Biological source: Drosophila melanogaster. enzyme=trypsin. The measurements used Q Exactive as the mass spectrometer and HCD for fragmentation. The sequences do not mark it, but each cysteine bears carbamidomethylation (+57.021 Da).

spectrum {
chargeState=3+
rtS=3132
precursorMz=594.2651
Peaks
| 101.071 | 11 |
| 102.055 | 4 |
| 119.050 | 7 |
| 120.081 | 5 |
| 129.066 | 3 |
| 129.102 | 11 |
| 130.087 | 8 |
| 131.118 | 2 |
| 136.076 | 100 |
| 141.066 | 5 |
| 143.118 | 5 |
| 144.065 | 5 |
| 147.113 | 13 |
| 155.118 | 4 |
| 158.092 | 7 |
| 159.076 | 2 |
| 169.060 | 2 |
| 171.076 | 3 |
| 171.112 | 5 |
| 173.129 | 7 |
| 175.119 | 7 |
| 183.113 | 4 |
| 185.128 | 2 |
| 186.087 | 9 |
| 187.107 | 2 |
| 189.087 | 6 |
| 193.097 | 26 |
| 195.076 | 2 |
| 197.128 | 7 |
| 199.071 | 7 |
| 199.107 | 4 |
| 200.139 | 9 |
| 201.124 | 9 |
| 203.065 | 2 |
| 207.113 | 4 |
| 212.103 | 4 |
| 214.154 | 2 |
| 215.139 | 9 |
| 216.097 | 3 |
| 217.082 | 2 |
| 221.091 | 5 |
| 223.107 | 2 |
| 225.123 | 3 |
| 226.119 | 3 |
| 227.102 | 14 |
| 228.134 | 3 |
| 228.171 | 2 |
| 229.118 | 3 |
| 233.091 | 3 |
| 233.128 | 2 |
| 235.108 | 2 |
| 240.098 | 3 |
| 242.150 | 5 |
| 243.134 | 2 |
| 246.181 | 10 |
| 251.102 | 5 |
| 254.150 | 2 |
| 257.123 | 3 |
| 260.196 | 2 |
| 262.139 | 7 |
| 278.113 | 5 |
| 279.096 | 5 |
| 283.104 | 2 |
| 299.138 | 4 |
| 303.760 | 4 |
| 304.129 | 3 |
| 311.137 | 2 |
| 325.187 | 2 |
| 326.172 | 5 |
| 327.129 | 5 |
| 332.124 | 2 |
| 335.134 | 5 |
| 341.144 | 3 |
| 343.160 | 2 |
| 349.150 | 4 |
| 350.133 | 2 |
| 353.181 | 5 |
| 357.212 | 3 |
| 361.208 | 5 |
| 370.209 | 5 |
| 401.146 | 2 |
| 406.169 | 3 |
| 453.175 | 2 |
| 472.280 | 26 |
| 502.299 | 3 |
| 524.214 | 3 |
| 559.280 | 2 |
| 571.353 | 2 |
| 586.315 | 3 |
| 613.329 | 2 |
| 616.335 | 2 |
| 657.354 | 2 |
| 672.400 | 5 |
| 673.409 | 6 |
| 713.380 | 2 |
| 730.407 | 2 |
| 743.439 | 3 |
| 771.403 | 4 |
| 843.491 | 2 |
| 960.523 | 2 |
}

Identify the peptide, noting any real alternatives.
GYNAYDYYNANPEVK
P(correct): 0.99

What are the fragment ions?
* 102.055 = imm(E)
* 129.102 = y1-H2O
* 130.087 = y1-NH3
* 136.076 = imm(Y)
* 147.113 = y1
* 193.097 = a2
* 221.091 = b2
* 228.171 = y2-H2O
* 246.181 = y2
* 326.172 = int. PEV
* 335.134 = b3
* 341.144 = int. NPE
* 349.150 = int. YNA
* 350.133 = int. AYD
* 357.212 = y3-H2O
* 406.169 = b4
* 472.280 = y4
* 586.315 = y5
* 657.354 = y6
* 771.403 = y7

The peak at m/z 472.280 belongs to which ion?
m/z 472.280 is due to y4, that is, the last 4 residues (PEVK), charge 1+.

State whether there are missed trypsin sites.
No.